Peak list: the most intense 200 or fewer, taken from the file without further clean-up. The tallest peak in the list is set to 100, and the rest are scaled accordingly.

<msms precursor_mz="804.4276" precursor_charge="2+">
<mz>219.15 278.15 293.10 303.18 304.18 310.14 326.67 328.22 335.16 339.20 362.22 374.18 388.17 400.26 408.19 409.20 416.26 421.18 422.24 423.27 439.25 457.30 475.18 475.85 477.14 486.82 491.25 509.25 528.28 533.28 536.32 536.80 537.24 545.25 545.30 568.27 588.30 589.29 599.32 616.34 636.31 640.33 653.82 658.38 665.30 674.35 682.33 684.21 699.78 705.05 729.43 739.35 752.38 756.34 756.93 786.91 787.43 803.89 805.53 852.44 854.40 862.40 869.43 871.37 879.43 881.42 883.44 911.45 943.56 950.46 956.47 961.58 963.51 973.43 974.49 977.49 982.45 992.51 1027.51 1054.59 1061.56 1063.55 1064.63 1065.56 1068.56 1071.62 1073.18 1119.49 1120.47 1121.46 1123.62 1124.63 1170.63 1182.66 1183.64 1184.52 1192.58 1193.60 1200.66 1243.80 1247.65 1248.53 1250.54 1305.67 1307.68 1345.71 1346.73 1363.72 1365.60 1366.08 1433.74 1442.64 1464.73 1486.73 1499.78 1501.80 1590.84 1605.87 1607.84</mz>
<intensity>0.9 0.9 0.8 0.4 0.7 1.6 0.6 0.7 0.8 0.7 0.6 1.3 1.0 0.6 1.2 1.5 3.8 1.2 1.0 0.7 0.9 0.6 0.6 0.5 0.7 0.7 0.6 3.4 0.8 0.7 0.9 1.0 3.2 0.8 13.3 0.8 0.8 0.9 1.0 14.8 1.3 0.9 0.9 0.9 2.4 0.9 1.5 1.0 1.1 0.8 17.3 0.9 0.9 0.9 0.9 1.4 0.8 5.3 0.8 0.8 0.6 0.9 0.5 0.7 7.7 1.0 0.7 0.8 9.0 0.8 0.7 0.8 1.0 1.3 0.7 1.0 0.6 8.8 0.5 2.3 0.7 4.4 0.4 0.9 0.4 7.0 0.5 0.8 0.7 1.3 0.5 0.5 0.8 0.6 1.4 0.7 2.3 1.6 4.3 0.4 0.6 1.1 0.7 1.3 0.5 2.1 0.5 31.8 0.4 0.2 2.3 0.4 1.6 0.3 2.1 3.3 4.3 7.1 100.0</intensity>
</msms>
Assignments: y2 at 303.18, y3 at 416.26, y4 at 545.30, y5 at 616.34, y6 at 729.43, y7 at 943.56, y8 at 1071.62, y8++ at 536.32, y9 at 1200.66, y10 at 1363.72, b3 at 408.19, b4 at 537.24, b5 at 665.30, b6 at 879.43, b7 at 992.51, b8 at 1063.55, b9 at 1192.58, b10 at 1305.67, b11 at 1433.74, y4-NH3 at 528.28, y5-NH3 at 599.32, y8-NH3 at 1054.59, y9-H2O at 1182.66, y9-NH3 at 1183.64, y10-H2O at 1345.71, b6-NH3 at 862.40, b7-H2O at 974.49, a4 at 509.25, prec at 1607.84, internal-K[hydroxyisobutyryl]I at 328.22, y10-H2O isotope at 1346.73
Top candidate: MIYEQK[hydroxyisobutyryl]IAELQR - 90%
Chemical formula: C71H118N18O22S
Precursor error: +1.1 ppm
Order not shown by the fragments: M1-I2

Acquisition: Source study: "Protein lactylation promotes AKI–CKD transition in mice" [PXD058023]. The biological material was derived from Mus musculus. Digestion enzyme: trypsin. Instrument of acquisition: timsTOF Pro. Where isotope peaks gave a fragment's charge, it was converted to its singly charged m/z.